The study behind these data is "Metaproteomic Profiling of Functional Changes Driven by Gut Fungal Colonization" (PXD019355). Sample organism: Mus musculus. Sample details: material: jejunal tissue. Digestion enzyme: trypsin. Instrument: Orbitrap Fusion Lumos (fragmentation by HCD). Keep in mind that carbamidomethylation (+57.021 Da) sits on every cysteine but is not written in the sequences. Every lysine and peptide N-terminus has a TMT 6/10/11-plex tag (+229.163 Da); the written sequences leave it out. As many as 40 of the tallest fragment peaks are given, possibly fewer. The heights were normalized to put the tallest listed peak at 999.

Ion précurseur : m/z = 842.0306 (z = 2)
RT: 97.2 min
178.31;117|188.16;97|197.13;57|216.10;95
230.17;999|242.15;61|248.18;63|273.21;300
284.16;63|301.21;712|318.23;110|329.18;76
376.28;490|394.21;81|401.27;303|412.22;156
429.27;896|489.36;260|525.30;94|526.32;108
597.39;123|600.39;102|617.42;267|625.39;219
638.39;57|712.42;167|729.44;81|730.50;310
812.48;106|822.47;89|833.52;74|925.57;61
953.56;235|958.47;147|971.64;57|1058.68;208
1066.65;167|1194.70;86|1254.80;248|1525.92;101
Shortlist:
#1 AQPVSQILQLK [very high, 99%]
PTMs: only the fixed ones | Elemental formula: C71[13C]8H137N17[15N]2O20 | Mass error: -1.8 ppm | Matched intensity: 89% | Bond coverage: 9 of 10 | Protein's organism: Mus musculus
Labelled peaks:
- PV internal, 197.13
- SQ internal, 216.10
- tag ion, 230.17
- QI internal, 242.15
- a(1), 273.21
- PVS internal, 284.16
- b(1), 301.21
- SQI internal, 329.18
- y(1), 376.28
- a(2), 401.27
- QPVS internal, 412.22
- b(2), 429.27
- y(2), 489.36
- PVSQI internal, 525.30
- b(3), 526.32
- a(4), 597.39
- y(3)-NH3, 600.39
- y(3), 617.42
- b(4), 625.39
- PVSQIL internal, 638.39
- b(5), 712.42
- y(4), 730.50
- b(6)-H2O, 822.47
- precursor-NH3 2+, 833.52
- a(7), 925.57
- b(7), 953.56
- y(6), 971.64
- y(7), 1058.68
- b(8), 1066.65
- b(9), 1194.70
- y(9), 1254.80